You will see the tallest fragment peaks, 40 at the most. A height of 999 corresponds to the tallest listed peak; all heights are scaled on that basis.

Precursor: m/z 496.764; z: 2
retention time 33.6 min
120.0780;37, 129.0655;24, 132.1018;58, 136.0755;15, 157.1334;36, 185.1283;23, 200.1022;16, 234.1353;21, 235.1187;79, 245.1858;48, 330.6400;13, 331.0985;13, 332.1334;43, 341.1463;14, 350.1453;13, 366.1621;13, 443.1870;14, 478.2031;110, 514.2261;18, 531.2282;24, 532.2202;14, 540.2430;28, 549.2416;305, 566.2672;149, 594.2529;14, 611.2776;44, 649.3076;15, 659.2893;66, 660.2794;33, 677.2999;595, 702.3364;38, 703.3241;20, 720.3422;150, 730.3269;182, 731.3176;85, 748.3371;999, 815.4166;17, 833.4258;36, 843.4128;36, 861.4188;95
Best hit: HPDQAQAIL
Match confidence: 0.99
Could also be: none close
PTMs: none
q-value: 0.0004
Residues the ladder does not order: H1-P2
Annotation: 748.34 is b7; 677.30 is b6; 549.24 is b5; 730.33 is b7-H2O; 720.34 is a7; 478.20 is b4; 861.42 is b8; 235.12 is b2; 659.29 is b6-H2O; 132.10 is y1; 245.19 is y2; 611.28 is internal PDQAQA; 332.13 is b3-H2O; 833.43 is a8; 843.41 is b8-H2O; 157.13 is internal AI-CO; 660.28 is b6-NH3; 540.24 is internal PDQAQ; 531.23 is b5-H2O; 185.13 is internal AI; 200.10 is internal QA; 649.31 is a6; 443.19 is internal DQAQ; 532.22 is b5-NH3; 341.15 is internal PDQ; 330.64 is b6-NH3++; 366.16 is b7-NH3++; 350.15 is b3

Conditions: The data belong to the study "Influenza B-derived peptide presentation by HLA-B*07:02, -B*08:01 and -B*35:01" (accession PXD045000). Species: Homo sapiens. Conditions of this sample: strain: C1R.B*35:01; material: B-lymphoblastoid cells; genotype: transfected with HLA-B*35:01; treatment: uninfected; extract: HLA class I peptides immunopurified with W6/32 antibody; fraction: pool 5. No protease was added before measurement. Instrument of acquisition: Q Exactive.